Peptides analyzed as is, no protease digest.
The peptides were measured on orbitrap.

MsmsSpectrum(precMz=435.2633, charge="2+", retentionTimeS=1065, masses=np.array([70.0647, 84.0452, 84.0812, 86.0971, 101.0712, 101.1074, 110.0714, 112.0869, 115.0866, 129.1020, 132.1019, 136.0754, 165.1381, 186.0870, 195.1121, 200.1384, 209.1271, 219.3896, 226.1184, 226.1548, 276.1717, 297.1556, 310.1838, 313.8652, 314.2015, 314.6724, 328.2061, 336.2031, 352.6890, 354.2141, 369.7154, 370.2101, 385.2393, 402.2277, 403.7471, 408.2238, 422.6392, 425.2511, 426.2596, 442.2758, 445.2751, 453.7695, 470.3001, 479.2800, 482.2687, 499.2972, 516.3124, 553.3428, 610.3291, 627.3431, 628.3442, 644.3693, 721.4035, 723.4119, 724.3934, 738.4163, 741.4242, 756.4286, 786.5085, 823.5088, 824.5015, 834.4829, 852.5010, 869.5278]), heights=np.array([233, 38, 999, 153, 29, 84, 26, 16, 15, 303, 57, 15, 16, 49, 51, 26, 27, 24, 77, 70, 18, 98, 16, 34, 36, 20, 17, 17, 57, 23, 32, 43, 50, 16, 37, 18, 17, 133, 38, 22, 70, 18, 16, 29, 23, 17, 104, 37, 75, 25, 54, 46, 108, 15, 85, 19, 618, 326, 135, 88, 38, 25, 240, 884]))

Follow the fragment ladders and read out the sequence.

For precursor m/z 435.2633 and charge 2+: neutral mass 868.512 Da.

y series, read from the C-terminus, starting from water plus a proton (19.018):
y1 132.1019: +113.0841 = L/I
y 445.2751: +313.1732 = a gap (residues unknown)
y 516.3124: +71.0373 = A
y 644.3693: +128.0569 = Q
y 741.4242: +97.0549 = P
Step from the last y ion to MH+: 128.10 = K

Stepping through the b ions from the N-terminus, beginning from a proton (1.007):
b2 226.1548: +225.1475 = possibly K + P (order not shown)
b3 354.2141: +128.0593 = Q
b4 425.2511: +71.0370 = A
b5 553.3428: +128.0917 = K
b7 738.4163: +185.0735 = possibly A + N, or G + Q (order not shown)
Subtracting water and the last b ion from MH+: 113.09 = L/I

Putting the steps together: KPQAK{185.0735}L. This is not a full sequence. L = Leu or Ile.

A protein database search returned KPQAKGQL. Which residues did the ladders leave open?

Gap 185.0735 -> GQ (185.080)
Total: 868.513 Da calculated, 868.512 Da from the precursor.

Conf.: 0.99
Peak labels: {"imm. P": 70.0647, "imm. Q-NH3": 84.0452, "imm. K-NH3": 84.0812, "imm. L/I": 86.0971, "imm. Q": 101.0712, "a1": 101.1074, "y1": 132.1019, "b2-NH3": 209.1271, "b2": 226.1548, "internal-PQA": 297.1556, "b3-H2O": 336.2031, "b3": 354.2141, "b7^2+": 369.7154, "b4-NH3": 408.2238, "b4": 425.2511, "p-H2O^2+": 426.2596, "y4": 445.2751, "internal-PQAKG": 482.2687, "y5": 516.3124, "b5": 553.3428, "internal-PQAKGQ": 610.3291, "y6-NH3": 627.3431, "y6": 644.3693, "b7-NH3": 721.4035, "y7-NH3": 724.3934, "b7": 738.4163, "y7": 741.4242}